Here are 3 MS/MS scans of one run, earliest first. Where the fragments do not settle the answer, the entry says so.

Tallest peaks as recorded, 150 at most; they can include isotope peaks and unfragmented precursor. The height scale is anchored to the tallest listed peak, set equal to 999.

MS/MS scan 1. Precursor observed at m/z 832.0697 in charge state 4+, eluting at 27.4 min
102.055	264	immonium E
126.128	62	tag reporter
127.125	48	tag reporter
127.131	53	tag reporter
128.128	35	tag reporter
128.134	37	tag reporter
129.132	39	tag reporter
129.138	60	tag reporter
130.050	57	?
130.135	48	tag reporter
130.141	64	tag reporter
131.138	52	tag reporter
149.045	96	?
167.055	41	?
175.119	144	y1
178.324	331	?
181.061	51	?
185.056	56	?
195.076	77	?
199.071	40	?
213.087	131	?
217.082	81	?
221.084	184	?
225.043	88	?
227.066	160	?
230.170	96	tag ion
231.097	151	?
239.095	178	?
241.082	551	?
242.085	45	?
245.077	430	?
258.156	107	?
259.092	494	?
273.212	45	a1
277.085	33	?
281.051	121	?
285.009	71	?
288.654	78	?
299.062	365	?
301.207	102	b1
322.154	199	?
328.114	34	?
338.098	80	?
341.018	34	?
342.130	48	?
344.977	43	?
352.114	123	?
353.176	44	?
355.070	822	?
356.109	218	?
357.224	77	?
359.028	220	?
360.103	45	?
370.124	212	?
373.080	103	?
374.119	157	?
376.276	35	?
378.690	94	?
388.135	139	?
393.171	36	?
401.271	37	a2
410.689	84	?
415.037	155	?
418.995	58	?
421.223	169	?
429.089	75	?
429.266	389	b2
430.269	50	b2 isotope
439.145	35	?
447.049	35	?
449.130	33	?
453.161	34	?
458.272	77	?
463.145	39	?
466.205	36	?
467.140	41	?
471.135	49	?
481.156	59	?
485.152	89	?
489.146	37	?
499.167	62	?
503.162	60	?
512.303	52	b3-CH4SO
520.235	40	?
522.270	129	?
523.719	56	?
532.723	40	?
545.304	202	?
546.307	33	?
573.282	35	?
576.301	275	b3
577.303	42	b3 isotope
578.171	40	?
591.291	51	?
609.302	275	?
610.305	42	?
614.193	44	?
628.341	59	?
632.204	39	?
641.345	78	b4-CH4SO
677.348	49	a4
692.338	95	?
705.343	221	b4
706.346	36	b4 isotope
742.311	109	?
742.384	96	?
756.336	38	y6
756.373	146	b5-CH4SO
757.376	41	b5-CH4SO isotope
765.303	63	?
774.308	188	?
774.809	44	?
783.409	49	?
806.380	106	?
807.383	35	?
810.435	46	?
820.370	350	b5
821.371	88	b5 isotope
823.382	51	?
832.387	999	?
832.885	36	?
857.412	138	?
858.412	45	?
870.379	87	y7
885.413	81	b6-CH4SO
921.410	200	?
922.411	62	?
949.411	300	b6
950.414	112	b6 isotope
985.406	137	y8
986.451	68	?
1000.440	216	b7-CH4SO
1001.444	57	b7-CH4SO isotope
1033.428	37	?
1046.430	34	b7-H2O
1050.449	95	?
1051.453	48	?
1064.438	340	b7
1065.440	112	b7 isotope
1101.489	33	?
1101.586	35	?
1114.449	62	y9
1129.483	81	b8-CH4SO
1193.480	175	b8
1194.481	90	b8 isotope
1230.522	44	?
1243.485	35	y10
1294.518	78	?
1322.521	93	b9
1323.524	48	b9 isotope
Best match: (tmt)-AQM(ox)EDEDEEEEEEEDEEDNMSTVM(diox)R [tentative, 45%] or (tmt)-AQM(ox)EDEDEEEEEEEDEEDNM(diox)STVMR [tentative, 40%]
Species: Mus musculus | Observed mass: 3324.250 Da

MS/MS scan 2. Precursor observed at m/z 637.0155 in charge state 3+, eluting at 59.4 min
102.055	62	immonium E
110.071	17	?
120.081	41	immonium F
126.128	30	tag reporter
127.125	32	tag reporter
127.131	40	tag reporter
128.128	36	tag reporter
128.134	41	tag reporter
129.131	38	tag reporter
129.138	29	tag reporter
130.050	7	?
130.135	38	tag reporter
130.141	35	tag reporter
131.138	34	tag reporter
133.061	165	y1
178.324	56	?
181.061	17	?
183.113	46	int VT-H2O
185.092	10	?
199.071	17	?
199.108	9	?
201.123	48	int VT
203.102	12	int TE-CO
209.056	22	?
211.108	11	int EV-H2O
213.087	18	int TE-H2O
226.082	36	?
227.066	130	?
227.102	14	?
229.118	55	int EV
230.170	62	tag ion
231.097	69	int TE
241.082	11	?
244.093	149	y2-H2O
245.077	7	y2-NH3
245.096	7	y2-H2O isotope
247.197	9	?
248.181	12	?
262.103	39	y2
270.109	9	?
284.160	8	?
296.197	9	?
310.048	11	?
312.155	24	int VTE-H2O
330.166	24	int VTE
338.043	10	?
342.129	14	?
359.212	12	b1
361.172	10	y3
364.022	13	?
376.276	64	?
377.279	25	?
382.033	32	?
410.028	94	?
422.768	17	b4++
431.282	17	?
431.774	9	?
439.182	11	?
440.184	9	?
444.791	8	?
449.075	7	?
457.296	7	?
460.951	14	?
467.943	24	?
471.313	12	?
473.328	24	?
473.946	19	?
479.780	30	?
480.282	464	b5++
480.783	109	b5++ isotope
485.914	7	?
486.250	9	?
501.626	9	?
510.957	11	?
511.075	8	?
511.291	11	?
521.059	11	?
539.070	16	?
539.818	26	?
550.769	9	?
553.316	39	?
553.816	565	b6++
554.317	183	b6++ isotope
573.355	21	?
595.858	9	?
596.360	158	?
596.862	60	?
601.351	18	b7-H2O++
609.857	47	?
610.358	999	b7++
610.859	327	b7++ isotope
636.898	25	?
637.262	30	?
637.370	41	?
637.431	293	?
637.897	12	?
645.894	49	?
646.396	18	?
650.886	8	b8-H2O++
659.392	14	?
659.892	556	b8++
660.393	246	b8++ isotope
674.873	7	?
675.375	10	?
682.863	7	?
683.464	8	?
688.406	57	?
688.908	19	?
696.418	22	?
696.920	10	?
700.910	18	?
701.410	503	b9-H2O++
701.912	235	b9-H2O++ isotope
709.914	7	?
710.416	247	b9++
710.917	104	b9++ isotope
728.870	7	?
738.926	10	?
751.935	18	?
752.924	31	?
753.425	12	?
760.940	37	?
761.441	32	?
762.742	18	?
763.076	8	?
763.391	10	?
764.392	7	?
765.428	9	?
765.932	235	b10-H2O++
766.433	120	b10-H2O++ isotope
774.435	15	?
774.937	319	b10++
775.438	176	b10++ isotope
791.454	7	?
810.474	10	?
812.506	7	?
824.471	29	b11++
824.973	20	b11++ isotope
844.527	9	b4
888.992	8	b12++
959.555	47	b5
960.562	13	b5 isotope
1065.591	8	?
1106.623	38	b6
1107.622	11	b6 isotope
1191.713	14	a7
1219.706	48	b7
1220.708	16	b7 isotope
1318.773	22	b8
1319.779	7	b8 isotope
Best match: (tmt)-EK(tmt)GADFLVTEVEN [confident, 99%]
Modified residues: a TMT 6/10/11-plex tag on the N-terminus and a TMT 6/10/11-plex tag on K2 | Intensity explained: 76% | Species: Mus musculus | Observed mass: 1908.025 Da | Cleavage: one end was not made by the enzyme

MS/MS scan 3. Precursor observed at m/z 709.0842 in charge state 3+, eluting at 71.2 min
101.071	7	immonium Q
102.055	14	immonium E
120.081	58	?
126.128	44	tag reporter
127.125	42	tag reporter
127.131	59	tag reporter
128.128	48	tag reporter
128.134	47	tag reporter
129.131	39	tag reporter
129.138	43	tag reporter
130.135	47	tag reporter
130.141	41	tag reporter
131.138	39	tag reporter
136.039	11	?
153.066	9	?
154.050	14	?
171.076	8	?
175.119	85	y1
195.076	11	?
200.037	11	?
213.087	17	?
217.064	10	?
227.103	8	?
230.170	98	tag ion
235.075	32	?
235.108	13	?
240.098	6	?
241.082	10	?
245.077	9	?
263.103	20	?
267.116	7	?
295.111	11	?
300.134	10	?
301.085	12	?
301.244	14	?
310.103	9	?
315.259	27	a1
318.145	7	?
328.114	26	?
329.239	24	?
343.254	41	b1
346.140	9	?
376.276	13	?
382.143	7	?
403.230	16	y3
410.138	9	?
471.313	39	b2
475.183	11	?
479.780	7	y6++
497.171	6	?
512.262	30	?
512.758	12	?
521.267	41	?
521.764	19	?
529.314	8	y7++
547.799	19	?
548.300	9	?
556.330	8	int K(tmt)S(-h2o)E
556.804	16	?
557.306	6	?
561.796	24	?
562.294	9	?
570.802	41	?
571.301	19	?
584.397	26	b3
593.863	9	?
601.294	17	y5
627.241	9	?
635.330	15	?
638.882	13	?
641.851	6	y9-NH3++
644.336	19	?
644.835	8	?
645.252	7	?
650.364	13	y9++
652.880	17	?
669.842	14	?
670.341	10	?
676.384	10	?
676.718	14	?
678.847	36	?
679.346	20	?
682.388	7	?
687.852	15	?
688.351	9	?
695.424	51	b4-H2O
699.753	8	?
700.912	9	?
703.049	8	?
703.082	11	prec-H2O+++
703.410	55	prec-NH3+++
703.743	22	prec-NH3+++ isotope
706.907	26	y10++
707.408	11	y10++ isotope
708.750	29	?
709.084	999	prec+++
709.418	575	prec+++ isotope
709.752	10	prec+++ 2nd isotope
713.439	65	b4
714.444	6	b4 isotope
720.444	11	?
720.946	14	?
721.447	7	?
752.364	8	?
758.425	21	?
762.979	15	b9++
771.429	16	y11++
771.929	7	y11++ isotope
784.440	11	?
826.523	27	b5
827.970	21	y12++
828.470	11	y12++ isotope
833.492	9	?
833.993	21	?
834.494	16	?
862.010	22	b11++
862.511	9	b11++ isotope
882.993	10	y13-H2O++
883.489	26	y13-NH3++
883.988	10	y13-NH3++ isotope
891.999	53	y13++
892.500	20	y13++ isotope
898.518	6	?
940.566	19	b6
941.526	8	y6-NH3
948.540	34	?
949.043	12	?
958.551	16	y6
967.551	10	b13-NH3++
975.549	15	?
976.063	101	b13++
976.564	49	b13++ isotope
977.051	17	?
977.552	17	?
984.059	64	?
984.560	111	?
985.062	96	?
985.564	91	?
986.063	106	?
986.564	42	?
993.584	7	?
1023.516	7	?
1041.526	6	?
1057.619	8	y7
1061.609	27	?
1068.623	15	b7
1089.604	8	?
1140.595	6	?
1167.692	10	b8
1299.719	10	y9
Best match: (tmt)-IQLELNQVK(tmt)S(-h2o)EIDR [leaning, 75%] or (tmt)-IQLELNQVK(tmt)SE(-h2o)IDR [doubtful, 10%]
Observed mass: 2124.231 Da

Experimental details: The sample analysed here came from Mus musculus. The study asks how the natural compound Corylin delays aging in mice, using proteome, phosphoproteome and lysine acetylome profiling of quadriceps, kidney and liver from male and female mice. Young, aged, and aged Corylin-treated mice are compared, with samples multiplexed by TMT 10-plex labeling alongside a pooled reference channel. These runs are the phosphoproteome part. Tissue proteins extracted, trypsin digested, TMT 10-plex labeled and pooled; acetyl-lysine immunoaffinity enrichment, then TiO2 phosphopeptide enrichment of flow-through; 2D nanoLC-MS/MS on Dionex UltiMate 3000 with Orbitrap Fusion Lumos, MS2 quantification. Sample details: strain: C57BL/6J; material: quadriceps muscle; extract: TiO2 phosphopeptide enrichment (acetyl-lysine flow-through); sex: male; mixed groups: young, aged, aged + Corylin, pooled reference. Digest: trypsin. MS/MS acquired on Orbitrap Fusion Lumos.